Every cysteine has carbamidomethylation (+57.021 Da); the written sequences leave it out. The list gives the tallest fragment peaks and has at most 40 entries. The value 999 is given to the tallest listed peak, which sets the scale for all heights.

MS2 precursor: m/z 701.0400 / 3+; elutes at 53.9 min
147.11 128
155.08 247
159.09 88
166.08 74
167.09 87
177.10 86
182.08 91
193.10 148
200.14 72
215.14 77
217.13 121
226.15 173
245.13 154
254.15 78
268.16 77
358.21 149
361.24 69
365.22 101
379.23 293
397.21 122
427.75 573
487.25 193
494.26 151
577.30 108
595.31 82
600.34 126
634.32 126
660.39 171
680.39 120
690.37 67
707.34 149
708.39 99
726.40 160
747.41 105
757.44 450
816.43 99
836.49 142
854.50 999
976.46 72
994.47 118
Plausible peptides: {"IPFLEFSCPGVPPGLETLK": "99%"}
Elemental formula: C99H153N21O27S
Calculated mass: 2100.0966 Da
Mass error: +0.8 ppm
Share of listed intensity explained: 77%
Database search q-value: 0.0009
Precursor neutral mass: 2100.098 Da
Assignments:
854.50	y8
427.75	y8++
757.44	y7
379.23	y7++
155.08	internal PG
487.25	internal PFLE
660.39	y6
245.13	internal PF
494.26	internal PPGLE
358.21	b3
836.49	y8-H2O
147.11	y1
634.32	internal PFLEF
600.34	b5
397.21	internal PGLE
217.13	internal PF-CO
994.47	b8
747.41	b6
365.22	internal PPGL
816.43	b7-H2O
595.31	internal PPGLET
254.15	internal PGV
215.14	internal TL
268.16	internal PGL
976.46	b8-H2O
361.24	y3

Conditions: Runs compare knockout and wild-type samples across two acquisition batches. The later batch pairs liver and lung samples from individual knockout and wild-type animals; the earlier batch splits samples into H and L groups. Proteins were digested with trypsin. Peptide fragmentation: HCD.